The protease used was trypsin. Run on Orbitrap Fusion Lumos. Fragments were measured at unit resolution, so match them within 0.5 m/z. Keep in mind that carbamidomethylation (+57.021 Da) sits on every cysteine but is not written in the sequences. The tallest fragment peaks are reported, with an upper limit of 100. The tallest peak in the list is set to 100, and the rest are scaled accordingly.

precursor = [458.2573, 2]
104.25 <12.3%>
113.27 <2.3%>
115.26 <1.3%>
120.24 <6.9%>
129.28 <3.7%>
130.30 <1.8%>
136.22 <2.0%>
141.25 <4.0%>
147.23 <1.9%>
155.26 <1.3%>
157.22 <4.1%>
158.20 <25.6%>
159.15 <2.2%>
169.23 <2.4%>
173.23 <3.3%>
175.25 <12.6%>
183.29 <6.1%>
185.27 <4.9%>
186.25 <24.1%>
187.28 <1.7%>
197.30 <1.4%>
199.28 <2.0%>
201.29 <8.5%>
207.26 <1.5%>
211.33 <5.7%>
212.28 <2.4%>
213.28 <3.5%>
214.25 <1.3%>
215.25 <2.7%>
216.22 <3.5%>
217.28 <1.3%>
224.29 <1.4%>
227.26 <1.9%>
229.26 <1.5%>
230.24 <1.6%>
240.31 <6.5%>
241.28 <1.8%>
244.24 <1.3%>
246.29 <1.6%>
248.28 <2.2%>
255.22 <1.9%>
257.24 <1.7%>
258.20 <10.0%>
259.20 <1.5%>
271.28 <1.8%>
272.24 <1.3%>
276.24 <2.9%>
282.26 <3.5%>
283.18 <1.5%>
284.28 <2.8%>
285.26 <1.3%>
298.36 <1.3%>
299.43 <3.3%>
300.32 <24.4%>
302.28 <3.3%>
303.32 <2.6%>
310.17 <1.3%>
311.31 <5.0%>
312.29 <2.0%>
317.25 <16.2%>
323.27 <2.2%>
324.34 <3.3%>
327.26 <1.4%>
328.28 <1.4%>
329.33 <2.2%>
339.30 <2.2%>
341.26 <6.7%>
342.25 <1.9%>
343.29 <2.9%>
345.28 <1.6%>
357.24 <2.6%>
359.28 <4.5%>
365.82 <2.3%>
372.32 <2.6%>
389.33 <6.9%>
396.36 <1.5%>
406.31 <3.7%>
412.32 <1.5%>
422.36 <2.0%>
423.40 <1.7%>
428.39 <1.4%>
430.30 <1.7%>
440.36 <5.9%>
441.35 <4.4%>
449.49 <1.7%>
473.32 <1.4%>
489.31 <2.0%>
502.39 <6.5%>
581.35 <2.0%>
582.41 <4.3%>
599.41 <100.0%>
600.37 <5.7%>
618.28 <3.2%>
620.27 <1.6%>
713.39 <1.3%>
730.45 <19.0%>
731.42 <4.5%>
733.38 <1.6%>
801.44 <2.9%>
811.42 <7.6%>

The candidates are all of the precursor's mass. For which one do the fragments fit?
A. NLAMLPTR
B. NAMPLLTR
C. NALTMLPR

NAMPLLTR, listed as B. Count of matched b and y ions: 5 for A, 11 for B and 8 for C.

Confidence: very high
Peaks accounted for:
mz,ion
104.25,M immonium
157.22,y1-H2O
158.20,a2 or y1-NH3
175.25,y1
186.25,b2
258.20,y2-H2O
276.24,y2
300.32,y5^2+
317.25,b3
372.32,y3-NH3
389.33,y3
502.39,y4
582.41,y5-NH3
599.41,y5
600.37,y5 isotope
730.45,y6
731.42,y6 isotope